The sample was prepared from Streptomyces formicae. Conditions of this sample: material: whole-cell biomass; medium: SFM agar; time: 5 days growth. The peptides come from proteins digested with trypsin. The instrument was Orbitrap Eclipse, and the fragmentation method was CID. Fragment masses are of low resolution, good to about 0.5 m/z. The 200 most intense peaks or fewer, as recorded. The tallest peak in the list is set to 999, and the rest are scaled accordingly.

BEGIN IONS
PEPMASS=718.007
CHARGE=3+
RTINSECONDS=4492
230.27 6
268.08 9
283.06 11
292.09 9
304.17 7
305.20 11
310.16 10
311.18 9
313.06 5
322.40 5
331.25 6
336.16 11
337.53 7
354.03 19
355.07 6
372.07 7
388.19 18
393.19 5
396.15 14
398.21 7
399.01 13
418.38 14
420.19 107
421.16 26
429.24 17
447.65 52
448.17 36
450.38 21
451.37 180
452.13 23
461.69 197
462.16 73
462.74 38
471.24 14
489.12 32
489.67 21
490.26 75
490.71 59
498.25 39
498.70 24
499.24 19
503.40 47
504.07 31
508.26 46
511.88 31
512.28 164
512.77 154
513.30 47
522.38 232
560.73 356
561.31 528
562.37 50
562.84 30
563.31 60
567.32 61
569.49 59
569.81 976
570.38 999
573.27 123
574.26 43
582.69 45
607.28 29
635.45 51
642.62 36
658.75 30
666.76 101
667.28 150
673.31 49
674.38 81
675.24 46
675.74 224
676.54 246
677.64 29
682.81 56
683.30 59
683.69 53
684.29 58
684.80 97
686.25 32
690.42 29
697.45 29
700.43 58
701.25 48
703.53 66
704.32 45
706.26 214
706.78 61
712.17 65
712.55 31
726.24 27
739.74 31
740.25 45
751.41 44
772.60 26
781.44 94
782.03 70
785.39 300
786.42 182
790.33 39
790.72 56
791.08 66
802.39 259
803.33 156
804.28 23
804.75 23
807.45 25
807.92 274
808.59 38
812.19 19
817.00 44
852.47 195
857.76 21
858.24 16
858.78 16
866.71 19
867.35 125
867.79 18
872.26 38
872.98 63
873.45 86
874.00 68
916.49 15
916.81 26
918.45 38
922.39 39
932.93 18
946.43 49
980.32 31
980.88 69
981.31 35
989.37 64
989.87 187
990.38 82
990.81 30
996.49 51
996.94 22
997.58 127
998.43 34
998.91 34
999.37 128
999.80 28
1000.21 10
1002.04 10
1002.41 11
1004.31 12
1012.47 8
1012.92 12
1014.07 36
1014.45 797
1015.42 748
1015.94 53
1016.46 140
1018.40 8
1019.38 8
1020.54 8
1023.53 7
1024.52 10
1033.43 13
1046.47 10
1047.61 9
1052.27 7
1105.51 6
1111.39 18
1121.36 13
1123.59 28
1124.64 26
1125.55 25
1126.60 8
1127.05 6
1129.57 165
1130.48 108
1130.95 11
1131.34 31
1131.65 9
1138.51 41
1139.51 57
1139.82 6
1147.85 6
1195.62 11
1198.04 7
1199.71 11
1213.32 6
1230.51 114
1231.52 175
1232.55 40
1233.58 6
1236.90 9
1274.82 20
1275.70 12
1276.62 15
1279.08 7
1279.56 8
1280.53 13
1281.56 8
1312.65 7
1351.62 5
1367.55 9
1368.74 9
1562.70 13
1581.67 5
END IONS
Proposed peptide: [TMTpro]-DFFAHTDPDGATPWDR
ID confidence: high
PTMs: a TMTpro tag on the N-terminus; Chemical formula: C91[13C]7H135N23[15N]2O30; Monoisotopic mass: 2150.9982 Da; Intensity explained: 33%; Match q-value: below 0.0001
Assignments:
| m/z | ion |
|---|---|
| 573.27 | y4 |
| 674.38 | y5 |
| 802.39 | y7 |
| 1014.45 | y9 |
| 1129.57 | y10 |
| 1230.51 | y11 |
| 684.80 | y12(2+) |
| 867.35 | y15(2+) |
| 420.19 | b1 |
| 567.32 | b2 |
| 785.39 | b4 |
| 922.39 | b5 |
| 461.69 | b5(2+) |
| 512.28 | b6(2+) |
| 1138.51 | b7 |
| 569.81 | b7(2+) |
| 989.87 | b15(2+) |
| 666.76 | b9-18(2+) |
| 781.44 | b12-18(2+) |
| 421.16 | b1 iso1 |
| 574.26 | y4 iso1 |
| 675.24 | y5 iso1 |
| 786.42 | b4 iso1 |
| 803.33 | y7 iso1 |
| 1130.48 | y10 iso1 |